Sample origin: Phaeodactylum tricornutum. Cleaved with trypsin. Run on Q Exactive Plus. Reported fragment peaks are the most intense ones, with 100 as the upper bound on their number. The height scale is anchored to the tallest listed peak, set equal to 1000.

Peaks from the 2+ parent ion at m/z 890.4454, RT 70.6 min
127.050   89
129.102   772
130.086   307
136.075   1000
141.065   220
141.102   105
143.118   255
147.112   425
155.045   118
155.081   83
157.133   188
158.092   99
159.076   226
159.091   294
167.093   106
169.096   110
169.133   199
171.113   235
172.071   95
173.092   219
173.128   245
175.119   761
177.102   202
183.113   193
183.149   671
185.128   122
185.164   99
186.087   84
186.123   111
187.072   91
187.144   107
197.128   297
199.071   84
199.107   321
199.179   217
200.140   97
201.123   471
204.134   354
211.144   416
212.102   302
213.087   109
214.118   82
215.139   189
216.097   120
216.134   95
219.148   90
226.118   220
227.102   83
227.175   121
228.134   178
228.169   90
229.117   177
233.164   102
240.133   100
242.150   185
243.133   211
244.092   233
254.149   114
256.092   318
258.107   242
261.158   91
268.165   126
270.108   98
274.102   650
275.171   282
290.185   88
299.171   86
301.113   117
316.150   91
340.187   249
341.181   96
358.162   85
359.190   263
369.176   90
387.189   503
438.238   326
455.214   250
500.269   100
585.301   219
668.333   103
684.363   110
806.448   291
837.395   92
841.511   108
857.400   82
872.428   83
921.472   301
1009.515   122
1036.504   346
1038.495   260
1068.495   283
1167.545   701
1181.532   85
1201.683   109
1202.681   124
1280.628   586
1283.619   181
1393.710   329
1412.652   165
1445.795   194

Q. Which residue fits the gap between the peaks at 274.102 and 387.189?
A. The residue mass of leucine or isoleucine (L/I) is 113.084, which matches the gap of 113.087.

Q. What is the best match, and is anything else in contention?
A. ASDIIIMDDNFASIVR
Probability correct: 90%

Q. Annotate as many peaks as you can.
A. 175.119 [y1], 806.448 [y7], 921.472 [y8], 1036.504 [y9], 1167.545 [y10], 1280.628 [y11], 1393.710 [y12], 159.076 [b2], 274.102 [b3], 387.189 [b4], 500.269 [b5], 158.092 [y1-17], 141.065 [b2-18], 256.092 [b3-18], 369.176 [b4-18], 359.190 [a4], 316.150 [internal SDI]

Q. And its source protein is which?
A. P-type Ca(2+) transporter (ATPase1-2B, B7FU88), residues 802 to 817.

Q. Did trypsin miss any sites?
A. Zero.

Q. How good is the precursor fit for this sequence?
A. Theoretical m/z = 890.4509, thus error = -6.2 ppm.